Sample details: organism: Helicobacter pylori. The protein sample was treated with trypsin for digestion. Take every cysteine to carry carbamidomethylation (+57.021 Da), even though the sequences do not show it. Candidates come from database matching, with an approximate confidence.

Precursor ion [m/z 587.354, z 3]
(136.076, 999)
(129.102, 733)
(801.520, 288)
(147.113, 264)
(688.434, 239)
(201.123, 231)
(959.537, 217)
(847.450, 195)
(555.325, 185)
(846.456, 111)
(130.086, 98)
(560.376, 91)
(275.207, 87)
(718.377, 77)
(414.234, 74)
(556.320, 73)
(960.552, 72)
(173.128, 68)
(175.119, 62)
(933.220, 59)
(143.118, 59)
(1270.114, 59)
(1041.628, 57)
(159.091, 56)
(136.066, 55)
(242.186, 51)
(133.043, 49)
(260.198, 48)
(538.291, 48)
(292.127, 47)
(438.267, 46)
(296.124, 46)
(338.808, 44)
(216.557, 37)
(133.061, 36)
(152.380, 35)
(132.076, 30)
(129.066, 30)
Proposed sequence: KLNQAYQILQTALKK
Estimated confidence: 55%
Other contenders: KINQAYQILQTALKK, 40%
Mass alone cannot separate the I and L versions.
Peak assignments, assuming the first: 147.113 = y1+, 275.207 = y2+, 560.376 = y5+, 688.434 = y6+, 801.520 = y7+, 242.186 = b2+, 555.325 = b5+, 959.537 = b8+, 129.102 = y1-H2O+, 130.086 = y1-NH3+, 292.127 = internal-YQ, 414.234 = internal-LQTA, 136.076 = Y immonium